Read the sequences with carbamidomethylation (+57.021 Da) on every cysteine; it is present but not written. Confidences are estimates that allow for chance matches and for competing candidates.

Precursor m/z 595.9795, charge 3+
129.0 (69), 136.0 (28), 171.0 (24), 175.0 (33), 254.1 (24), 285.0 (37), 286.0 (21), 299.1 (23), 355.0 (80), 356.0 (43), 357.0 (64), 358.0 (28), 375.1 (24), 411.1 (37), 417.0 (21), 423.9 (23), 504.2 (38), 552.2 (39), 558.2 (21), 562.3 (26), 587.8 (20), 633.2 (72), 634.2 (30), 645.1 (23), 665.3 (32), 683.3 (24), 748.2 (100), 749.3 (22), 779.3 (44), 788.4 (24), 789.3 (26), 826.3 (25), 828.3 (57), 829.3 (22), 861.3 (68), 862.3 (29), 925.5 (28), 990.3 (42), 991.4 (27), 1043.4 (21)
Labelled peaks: 175.0: y1 +R, 375.1: y3 +AE, 504.2: y4 +E, 633.2: y5 +E, 748.2: y6 +D, 861.3: y7 +L, 990.3: y8 +E, 552.2: y9²⁺ +L, 683.3: b7, 925.5: b9 +LE, 634.2: y5 iso1, 749.3: y6 iso1, 862.3: y7 iso1, 991.4: y8 iso1
Ranking:
  VKPGVTTLELDEEAER	secure
Formula: C76H128N20O29
Calculated monoisotopic mass: 1784.9156 Da
Explained intensity: 40%
Bond coverage: 8 of 15
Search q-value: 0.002
Protein match: Methionine aminopeptidase (map, Q119F6)
Protein's organism: Trichodesmium erythraeum
Specificity: one end was not made by the enzyme
Order not fixed by the main ion series: V1-T7, A14-E15

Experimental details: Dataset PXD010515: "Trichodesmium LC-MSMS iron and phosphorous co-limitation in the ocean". Biological source: Trichodesmium erythraeum IMS101. Sample details: strain: IMS101. The peptides come from proteins digested with trypsin. Instrument for these spectra: Orbitrap Fusion. Low-resolution MS/MS; allow 0.5 m/z on fragment masses.